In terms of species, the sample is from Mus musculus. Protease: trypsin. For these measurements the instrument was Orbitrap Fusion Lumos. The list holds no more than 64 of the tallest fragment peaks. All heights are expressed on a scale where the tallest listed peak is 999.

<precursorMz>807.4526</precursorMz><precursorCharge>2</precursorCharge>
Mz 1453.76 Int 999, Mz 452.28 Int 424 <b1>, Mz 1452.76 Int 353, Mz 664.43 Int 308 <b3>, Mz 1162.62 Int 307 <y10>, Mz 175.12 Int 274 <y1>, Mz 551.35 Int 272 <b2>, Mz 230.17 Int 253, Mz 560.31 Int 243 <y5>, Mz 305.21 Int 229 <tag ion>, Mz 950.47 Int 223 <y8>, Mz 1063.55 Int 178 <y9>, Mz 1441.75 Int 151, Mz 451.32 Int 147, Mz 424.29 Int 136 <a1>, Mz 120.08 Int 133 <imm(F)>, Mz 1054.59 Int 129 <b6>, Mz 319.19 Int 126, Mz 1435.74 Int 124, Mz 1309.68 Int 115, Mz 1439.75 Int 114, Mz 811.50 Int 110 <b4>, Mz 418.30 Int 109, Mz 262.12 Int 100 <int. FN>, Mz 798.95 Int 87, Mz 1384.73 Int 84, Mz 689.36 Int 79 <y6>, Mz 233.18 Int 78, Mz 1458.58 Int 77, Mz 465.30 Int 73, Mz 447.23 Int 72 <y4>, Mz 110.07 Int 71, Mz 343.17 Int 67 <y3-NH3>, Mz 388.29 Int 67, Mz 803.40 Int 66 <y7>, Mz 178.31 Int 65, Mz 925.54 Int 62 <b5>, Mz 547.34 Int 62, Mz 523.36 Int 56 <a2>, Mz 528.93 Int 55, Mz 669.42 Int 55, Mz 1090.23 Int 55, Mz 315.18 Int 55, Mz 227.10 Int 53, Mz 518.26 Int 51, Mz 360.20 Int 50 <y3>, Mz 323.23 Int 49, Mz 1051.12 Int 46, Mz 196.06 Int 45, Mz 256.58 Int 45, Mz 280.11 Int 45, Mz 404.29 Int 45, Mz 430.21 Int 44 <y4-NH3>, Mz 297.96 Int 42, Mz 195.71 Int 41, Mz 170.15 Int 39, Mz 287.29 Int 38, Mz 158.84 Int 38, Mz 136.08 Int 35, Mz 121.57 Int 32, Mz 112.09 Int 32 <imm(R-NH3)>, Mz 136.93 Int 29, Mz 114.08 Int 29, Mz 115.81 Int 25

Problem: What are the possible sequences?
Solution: [+304.2071]-FVIFNELSNAR, probability 0.99